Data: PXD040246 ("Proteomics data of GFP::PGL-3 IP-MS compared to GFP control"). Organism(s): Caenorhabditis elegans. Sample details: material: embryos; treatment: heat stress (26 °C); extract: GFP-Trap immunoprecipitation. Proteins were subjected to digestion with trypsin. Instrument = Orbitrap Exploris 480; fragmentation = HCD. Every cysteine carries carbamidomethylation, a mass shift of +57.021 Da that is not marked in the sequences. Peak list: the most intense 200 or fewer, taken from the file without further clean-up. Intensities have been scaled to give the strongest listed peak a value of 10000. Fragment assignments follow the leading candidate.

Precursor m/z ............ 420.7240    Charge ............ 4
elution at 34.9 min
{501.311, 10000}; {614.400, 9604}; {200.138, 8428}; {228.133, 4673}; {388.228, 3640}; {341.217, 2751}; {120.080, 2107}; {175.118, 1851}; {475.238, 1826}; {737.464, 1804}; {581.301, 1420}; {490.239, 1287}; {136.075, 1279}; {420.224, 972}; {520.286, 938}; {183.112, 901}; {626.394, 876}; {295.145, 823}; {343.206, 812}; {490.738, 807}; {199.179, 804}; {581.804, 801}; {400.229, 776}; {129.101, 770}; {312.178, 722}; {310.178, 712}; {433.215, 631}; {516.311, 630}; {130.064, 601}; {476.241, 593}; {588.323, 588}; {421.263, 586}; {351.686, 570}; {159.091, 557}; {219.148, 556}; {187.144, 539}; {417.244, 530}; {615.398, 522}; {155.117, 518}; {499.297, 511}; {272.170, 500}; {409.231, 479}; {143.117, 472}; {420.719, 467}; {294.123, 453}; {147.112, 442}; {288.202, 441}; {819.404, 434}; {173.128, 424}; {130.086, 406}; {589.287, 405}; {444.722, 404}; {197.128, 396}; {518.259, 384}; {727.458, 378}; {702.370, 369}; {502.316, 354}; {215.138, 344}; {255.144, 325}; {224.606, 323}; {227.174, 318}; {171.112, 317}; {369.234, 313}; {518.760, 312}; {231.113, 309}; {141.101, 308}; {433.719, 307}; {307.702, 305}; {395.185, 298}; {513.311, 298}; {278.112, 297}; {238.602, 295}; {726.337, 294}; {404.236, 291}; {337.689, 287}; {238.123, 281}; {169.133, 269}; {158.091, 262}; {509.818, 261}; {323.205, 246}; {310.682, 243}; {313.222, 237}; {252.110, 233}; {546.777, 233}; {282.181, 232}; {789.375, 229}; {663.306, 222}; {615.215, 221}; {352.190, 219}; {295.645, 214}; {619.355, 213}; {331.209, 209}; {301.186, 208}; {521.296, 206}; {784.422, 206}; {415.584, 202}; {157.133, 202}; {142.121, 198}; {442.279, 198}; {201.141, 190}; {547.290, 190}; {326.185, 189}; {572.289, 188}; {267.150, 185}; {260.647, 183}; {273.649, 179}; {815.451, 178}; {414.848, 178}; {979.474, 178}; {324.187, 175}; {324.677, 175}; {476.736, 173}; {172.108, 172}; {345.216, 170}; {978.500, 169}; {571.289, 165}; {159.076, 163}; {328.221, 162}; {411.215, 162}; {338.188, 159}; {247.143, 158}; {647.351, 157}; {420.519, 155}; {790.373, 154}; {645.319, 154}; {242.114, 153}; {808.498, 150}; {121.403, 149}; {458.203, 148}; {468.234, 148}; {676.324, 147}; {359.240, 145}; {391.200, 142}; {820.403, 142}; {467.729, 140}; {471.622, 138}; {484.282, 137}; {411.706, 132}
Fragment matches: y1 at 175.118; y2 at 312.178; y3 at 475.238; y3(2+) at 238.123; y4 at 588.323; y6 at 815.451; y7 at 978.500; b2 at 252.110; b4(2+) at 238.602; b5 at 589.287; b5(2+) at 295.145; b6 at 702.370; b6(2+) at 351.686; b7(2+) at 433.215; b8 at 979.474; b8(2+) at 490.239; b9(2+) at 546.777; y1-17 at 158.091; y4-17 at 571.289; precursor(4+) at 420.719; imm Y at 136.075; b5(2+) 13C at 295.645; b6(2+) 13C at 352.190; b7(2+) 13C at 433.719; y3 13C at 476.241; b8(2+) 13C at 490.738
Rank 1: HNSHLIYNLLYHR
Confidence: 0.90
Calculated monoisotopic mass: 1678.8692 Da
Precursor error: -1.4 ppm
Share of listed intensity explained: 16%
Backbone bonds with an ion: 10 of 12
Protein match: Dymeclin (C47D12.2, Q18668)
Position in protein: 570-582
Organism: Caenorhabditis elegans
Precursor neutral mass: 1678.867 Da
Order not shown by the fragments: H1-N2, S3-H4